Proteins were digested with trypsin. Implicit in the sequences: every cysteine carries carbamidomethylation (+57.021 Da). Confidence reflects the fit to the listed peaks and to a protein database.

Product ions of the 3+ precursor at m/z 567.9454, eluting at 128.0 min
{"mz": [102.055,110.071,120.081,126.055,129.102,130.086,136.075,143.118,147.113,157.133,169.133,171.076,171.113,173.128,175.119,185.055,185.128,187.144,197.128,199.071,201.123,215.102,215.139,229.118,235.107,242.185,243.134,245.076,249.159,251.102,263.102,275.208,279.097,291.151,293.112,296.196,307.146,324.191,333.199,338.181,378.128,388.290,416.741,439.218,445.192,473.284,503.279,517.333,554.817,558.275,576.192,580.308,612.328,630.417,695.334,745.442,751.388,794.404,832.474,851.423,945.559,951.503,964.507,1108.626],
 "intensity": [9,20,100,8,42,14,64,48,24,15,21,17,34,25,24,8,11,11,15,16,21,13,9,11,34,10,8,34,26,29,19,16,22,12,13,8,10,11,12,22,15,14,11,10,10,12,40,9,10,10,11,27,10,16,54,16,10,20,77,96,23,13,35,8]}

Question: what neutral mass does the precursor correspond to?
The neutral mass is 1700.814 Da, from (m/z − 1.00728) × 3.

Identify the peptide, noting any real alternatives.
ESDFDYISN(deam)LELKK
How sure: 99%
Close rivals: none close

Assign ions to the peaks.
a1: 102.055
Imm-F: 120.081
y1-H2O: 129.102
y1-NH3: 130.086
Imm-Y: 136.075
y1: 147.113
b2-H2O: 199.071
y2: 275.208
int. DFD: 378.128
y3: 388.290
y7^2+: 416.741
int. SN(deam)LE: 445.192
y8^2+: 473.284
y4: 517.333
y9^2+: 554.817
b5-H2O: 576.192
y10^2+: 612.328
y5: 630.417
y6: 745.442
y7: 832.474
y8: 945.559
y9: 1108.626